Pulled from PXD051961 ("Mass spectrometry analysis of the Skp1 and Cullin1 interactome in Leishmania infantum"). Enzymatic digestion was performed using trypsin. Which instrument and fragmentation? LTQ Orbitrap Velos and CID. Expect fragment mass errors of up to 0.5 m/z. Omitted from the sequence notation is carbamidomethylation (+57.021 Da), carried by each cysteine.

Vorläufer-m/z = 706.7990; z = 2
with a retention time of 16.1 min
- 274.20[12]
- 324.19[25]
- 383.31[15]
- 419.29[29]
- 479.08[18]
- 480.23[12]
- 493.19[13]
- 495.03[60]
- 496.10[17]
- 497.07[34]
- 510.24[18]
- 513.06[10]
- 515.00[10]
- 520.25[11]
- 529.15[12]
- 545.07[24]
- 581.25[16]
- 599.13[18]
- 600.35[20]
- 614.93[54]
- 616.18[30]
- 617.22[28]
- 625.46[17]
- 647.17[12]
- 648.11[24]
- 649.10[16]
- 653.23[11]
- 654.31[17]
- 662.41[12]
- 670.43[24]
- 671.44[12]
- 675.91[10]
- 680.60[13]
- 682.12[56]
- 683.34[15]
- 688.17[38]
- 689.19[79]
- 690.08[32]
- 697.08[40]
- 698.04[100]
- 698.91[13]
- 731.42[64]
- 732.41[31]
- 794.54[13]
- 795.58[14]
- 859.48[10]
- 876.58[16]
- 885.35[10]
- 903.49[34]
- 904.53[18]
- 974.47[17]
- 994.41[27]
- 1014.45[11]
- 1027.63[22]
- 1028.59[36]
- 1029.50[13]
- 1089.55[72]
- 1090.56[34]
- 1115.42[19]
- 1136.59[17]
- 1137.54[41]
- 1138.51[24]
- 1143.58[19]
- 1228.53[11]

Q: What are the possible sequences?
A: YCGEGDPNTPFR (99%)

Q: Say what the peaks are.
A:
ion	m/z
b2	324.19
y3	419.29
b4	510.24
y4	520.25
y11 2+	625.46
a6	654.31
b6	682.12
prec-H2O 2+	698.04
y6	731.42
y6 M+1	732.41
y8	903.49
y8 M+1	904.53
b9	994.41
y10	1089.55
y10 M+1	1090.56

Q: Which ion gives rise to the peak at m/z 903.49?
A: Ion: y8. m/z: 903.49. Corresponds to the last 8 residues (GDPNTPFR), charge 1+.

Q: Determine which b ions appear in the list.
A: b2, b4, b6 and b9.

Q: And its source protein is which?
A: Uncharacterized protein (LINJ_16_1280, A4HX20), residues 322 to 333.

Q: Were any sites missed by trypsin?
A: Zero missed sites.